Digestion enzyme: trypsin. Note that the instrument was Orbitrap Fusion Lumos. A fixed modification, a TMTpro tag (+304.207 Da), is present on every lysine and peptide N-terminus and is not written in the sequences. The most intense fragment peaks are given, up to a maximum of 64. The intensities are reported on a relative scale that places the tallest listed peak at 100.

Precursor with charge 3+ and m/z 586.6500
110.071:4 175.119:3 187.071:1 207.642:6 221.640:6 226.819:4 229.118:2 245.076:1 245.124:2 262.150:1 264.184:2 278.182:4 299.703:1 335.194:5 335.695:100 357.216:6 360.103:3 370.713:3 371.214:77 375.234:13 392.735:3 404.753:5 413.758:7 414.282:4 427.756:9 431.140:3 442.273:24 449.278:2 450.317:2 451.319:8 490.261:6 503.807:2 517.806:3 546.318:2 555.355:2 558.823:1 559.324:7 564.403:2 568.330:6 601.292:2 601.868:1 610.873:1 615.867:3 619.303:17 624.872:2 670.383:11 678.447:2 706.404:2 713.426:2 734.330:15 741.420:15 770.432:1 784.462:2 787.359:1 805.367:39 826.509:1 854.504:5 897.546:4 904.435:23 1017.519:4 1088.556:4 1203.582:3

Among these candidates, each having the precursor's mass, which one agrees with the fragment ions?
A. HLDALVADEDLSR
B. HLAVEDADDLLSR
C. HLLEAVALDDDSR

A, namely HLDALVADEDLSR.

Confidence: confident
Fragment annotation: 335.70 [b3++] | 371.21 [b4++] | 805.37 [y7] | 442.27 [b1] | 904.44 [y8] | 619.30 [y5] | 734.33 [y6] | 741.42 [b4] | 375.23 [y3] | 670.38 [b3] | 427.76 [b5++] | 221.64 [b1++] | 490.26 [y4] | 854.50 [b5] | 1017.52 [y9] | 1088.56 [y10] | 414.28 [a1] | 278.18 [b2++] | 110.07 [immonium H] | 1203.58 [y11] | 175.12 [y1] | 360.10 [internal-DED] | 431.14 [internal-ADED] | 601.29 [y5-H2O] | 555.36 [b2] | 229.12 [internal-LD] | 245.12 [y2-NH3] | 713.43 [a4] | 503.81 [b7-H2O++] | 787.36 [y7-H2O] | 187.07 [internal-DA] | 262.15 [y2] | 826.51 [a5] | 245.08 [internal-DE]